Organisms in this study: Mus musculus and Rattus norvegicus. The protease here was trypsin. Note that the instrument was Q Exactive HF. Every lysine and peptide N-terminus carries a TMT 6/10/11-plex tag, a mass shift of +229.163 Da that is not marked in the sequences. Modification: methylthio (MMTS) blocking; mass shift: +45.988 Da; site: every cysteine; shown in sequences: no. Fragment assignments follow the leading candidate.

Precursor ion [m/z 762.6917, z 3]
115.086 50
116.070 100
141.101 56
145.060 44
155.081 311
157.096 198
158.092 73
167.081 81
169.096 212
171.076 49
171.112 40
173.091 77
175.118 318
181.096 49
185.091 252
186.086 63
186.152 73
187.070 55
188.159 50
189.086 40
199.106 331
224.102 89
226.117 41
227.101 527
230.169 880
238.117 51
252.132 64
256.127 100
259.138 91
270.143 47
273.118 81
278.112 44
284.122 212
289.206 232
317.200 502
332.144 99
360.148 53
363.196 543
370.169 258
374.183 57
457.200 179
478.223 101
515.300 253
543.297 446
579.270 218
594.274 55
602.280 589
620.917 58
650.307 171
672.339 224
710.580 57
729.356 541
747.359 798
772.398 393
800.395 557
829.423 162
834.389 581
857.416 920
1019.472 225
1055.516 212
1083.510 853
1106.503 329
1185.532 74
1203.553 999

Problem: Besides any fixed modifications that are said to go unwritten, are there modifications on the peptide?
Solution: None to report.

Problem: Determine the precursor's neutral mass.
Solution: The neutral mass is 2285.053 Da, from (m/z − 1.00728) × 3.

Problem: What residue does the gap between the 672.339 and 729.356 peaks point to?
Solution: The match is glycine (G): gap 57.017, residue mass 57.021.

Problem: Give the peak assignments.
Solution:
internal-PA-CO 141.101
internal-SG 145.060
internal-GP 155.081
internal-PS-CO 157.096
y1-NH3 158.092
internal-PS-H2O 167.081
internal-PA 169.096
internal-ST-H2O 171.076
internal-AT 173.091
y1 175.118
internal-PS 185.091
internal-GQ 186.086
internal-EG 187.070
internal-ST 189.086
internal-PE-CO 199.106
internal-AGP 226.117
internal-PE 227.101
whole tag 230.169
internal-SPA-H2O 238.117
internal-PAT-H2O 252.132
internal-SPA 256.127
y2-NH3 259.138
internal-PAT 270.143
internal-SGQ 273.118
internal-GPE 284.122
a1 289.206
b1 317.200
internal-SGQS 360.148
y3 363.196
internal-PSGQ 370.169
y7++ 374.183
internal-PSGQS 457.200
y4 478.223
a3 515.300
b3 543.297
y5 579.270
y12++ 602.280
y6 650.307
b4 672.339
b5 729.356
y7 747.359
a6 772.398
b6 800.395
a7 829.423
y8 834.389
b7 857.416
y10 1019.472
a9 1055.516
b9 1083.510
y11 1106.503
y12-H2O 1185.532
y12 1203.553

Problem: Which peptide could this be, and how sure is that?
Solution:
1. SPEEGAGPEPSGQSPATDSTR [firm]

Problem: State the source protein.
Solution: Extended synaptotagmin-1 (Esyt1, Q9Z1X1, Rattus norvegicus), residues 4 to 24.

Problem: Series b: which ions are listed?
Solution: b1, b3, b4, b5, b6, b7 and b9.

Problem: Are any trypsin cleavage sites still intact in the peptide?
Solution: There are none.

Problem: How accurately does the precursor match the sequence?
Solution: Expected m/z 762.6943; deviation -3.4 ppm.